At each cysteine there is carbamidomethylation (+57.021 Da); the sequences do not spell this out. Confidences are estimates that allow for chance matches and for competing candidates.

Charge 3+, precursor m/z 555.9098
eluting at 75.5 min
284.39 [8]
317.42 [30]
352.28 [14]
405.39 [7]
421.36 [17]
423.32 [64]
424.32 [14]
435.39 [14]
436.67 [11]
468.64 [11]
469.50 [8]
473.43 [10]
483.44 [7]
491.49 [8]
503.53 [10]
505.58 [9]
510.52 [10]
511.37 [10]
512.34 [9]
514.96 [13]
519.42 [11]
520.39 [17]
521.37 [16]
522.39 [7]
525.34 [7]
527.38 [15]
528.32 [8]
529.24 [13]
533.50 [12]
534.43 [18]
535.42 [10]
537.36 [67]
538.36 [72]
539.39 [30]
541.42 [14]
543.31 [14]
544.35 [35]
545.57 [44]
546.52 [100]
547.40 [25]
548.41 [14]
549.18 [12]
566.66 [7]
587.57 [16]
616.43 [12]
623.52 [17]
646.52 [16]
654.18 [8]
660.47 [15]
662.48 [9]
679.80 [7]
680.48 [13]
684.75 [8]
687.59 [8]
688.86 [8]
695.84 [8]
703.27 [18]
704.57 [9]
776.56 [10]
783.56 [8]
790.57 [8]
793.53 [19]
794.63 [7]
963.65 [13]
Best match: unassigned
Precursor neutral mass: 1664.708 Da

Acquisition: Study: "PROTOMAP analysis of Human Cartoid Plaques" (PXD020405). Organism: Homo sapiens. Recorded for this sample: material: carotid atherosclerotic plaque tissue; clinical group: carotid atherosclerosis; method: SDS-PAGE in-gel tryptic digest, label-free LC-MS/MS; fraction: gel band 5. The digest was prepared with trypsin. The data were collected using CID fragmentation. Fragment masses are of low resolution, good to about 0.5 m/z.